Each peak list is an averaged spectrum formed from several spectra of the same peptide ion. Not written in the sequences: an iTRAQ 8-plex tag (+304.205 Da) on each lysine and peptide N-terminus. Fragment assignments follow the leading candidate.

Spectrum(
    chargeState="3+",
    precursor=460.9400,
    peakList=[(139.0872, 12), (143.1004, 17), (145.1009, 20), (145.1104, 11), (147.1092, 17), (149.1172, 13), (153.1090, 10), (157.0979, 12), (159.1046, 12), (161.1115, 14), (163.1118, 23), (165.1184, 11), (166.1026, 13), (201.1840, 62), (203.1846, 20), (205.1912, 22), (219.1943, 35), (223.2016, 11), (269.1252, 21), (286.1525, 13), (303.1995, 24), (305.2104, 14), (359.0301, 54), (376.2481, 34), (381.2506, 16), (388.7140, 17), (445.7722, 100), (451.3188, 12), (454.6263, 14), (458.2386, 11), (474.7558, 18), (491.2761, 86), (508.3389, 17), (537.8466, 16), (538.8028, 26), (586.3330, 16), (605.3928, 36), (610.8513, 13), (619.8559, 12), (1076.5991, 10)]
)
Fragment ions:
y3^2: 303.1995
whole tag: 305.2104
b1: 376.2481
y4^2: 381.2506
b4^2: 388.7140
y5^2: 445.7722
y1: 451.3188
b2: 491.2761
y2: 508.3389
y3: 605.3928
Best candidate: ADERPGK [99%]
Chemical formula: C45[13C]14H101N17[15N]2O18 | Bond coverage: 6 of 6 | Protein match: Aspartate aminotransferase (aspC, P00509) | Protein positions: 22-28 | Species: Escherichia coli

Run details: Sample source (organism): Escherichia coli. Peptides were fragmented with HCD.